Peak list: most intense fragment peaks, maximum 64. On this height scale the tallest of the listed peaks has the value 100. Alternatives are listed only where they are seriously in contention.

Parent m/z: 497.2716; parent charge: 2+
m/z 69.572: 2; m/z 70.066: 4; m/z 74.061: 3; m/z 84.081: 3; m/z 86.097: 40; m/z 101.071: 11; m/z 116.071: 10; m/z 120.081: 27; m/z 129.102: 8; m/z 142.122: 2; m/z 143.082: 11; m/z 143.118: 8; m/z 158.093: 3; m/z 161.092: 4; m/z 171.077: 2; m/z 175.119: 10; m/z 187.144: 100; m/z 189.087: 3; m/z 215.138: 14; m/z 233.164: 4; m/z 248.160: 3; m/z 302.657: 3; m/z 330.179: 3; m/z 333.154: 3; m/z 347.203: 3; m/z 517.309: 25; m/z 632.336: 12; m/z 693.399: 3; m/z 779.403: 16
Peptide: TLFDGITAR
Match probability: 99%
Calculated monoisotopic mass: 992.5291 Da
Share of listed intensity explained: 75%
Backbone bonds with an ion: 5 of 8
Peak annotations: a2 187.144, immonium L/I 86.097, immonium F 120.081, y5 517.309, y7 779.403, b2 215.138, y6 632.336, y1 175.119, y3-17 330.179, y3 347.203, y1-17 158.093, a1 74.061

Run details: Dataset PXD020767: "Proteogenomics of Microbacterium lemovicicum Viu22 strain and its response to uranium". The sample comes from Microbacterium sp. LEw-1055. The sample: strain: Viu22. Protein digestion was performed with trypsin. What were the spectra measured on? Q Exactive HF.